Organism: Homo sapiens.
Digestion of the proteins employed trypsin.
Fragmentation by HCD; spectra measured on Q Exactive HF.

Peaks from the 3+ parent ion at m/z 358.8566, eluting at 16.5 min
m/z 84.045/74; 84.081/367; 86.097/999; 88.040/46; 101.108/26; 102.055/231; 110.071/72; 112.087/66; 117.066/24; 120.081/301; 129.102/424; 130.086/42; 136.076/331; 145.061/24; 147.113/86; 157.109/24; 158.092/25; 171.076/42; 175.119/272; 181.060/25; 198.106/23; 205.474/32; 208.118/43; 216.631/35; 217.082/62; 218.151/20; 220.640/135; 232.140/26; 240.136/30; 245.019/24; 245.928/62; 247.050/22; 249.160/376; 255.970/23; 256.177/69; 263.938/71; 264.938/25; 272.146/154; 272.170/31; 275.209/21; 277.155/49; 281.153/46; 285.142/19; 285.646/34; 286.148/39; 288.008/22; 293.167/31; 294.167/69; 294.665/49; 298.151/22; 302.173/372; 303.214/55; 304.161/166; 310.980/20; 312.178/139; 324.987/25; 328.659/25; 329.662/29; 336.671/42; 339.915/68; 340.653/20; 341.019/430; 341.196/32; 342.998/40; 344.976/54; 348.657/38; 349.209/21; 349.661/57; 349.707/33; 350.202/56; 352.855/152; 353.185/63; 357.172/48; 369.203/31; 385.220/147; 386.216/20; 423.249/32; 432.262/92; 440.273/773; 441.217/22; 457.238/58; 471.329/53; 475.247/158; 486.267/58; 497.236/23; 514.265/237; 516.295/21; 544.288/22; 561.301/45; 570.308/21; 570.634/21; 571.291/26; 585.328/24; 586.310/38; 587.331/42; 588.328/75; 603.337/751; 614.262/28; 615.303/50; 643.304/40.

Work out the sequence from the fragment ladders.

Precursor record: m/z 358.8566 | charge 3+ | neutral mass 1073.548 Da.

y ladder (C-terminus first), start = water + proton (19.018):
y1 175.119: +156.101 = R
y2 304.161: +129.042 = E
y3 432.262: +128.101 = K
y4 561.301: +129.039 = E
From the final y ion to the whole peptide (MH+): 513.25 = a gap, left open

b ladder from the N-terminus, baseline proton = 1.007:
b2 256.177: +255.170 = possibly R + V (order not shown)
b3 385.220: +129.043 = E
b4 514.265: +129.045 = E
b5 643.304: +129.039 = E
Between the last b ion and the whole peptide (MH+ - H2O): 413.24 = a gap, left open

What the steps support is [255.170]EEEKER; they leave the rest open.

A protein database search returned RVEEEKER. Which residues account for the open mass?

RV weighs 255.170, for the gap of 255.170.
Calculated mass 1073.547 Da; observed 1073.548 Da.

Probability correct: 0.99
Fragment matches: 175.119 y1 +R | 304.161 y2 +E | 432.262 y3 +K | 216.631 y3²⁺ | 561.301 y4 +E | 281.153 y4²⁺ | 256.177 b2 +RV | 385.220 b3 +E | 514.265 b4 +E | 643.304 b5 +E | 157.109 y1-H2O | 158.092 y1-NH3 | 286.148 y2-H2O | 208.118 y3-NH3²⁺ | 272.146 y4-H2O²⁺ | 336.671 y5-H2O²⁺ | 120.081 b2-NH3²⁺ | 497.236 b4-NH3 | 486.267 a4 | 352.855 precursor-H2O³⁺ | 353.185 precursor-NH3³⁺ | 84.045 imm(E-H2O) | 84.081 imm(K-NH3) | 101.108 imm(K) | 102.055 imm(E) | 112.087 imm(R-NH3)